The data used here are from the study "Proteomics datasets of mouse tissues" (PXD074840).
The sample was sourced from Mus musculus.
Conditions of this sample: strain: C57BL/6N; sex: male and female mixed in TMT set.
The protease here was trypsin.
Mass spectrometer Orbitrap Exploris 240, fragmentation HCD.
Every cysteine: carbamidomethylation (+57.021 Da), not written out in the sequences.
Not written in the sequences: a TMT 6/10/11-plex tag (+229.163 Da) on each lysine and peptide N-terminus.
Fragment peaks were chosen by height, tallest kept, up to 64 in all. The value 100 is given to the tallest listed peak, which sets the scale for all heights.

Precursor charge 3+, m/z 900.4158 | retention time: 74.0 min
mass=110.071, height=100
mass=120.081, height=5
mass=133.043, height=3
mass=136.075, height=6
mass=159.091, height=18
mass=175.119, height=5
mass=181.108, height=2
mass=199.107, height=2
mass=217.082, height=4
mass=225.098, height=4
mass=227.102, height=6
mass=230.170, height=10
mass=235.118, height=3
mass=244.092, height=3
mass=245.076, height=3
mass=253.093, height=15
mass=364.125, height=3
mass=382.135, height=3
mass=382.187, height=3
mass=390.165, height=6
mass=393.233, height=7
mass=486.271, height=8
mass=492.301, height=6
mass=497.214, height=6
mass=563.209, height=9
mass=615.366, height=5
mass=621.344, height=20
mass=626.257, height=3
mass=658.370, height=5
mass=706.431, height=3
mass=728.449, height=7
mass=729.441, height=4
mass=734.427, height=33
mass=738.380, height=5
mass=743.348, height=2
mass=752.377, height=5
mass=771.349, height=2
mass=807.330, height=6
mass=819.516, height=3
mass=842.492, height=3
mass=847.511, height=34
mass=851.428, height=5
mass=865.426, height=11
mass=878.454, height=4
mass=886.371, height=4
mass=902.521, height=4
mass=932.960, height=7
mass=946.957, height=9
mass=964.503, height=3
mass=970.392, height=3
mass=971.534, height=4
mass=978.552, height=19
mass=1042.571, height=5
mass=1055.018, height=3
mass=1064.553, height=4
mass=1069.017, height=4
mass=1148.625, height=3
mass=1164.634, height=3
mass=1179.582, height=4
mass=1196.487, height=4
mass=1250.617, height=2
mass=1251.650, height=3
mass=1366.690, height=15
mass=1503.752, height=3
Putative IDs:
1. YVELLMWSDHPEYPFHDEY	high, 99%
PTMs: only the fixed ones
Chemical formula: C125[13C]4H172N25[15N]O36S
Calculated monoisotopic mass: 2698.2253 Da
Mass error: +0.1 ppm
Explained intensity: 79%
Protein: Aldo-keto reductase family 1 member D1 (Akr1d1, Q8VCX1)
Residues: 307-325
Residues whose order the peaks leave open: S8-D9, P11-E12, P14-F15, H16-Y19
Peaks accounted for: 563.209 = y4, 807.330 = y6, 970.392 = y7, 1196.487 = y9, 393.233 = b1, 492.301 = b2, 621.344 = b3, 734.427 = b4, 847.511 = b5, 978.552 = b6, 1164.634 = b7, 1366.690 = b9, 1503.752 = b10, 752.377 = b10++, 865.426 = b12++, 946.957 = b13++, 1069.017 = b15++, 706.431 = a4, 819.516 = a5, 199.107 = int(PE-CO), 217.082 = int(DE-CO), 225.098 = int(DH-CO), 227.102 = int(PE), 235.118 = int(HP), 245.076 = int(DE), 253.093 = int(DH), 364.125 = int(HDE-H2O), 382.135 = int(HDE), 382.187 = int(PFH), 390.165 = int(PEY), 497.214 = int(PFHD), 626.257 = int(PFHDE), 771.349 = int(PEYPFH), 110.071 = Imm-H, 120.081 = Imm-F, 136.075 = Imm-Y, 159.091 = Imm-W, 230.170 = cleaved tag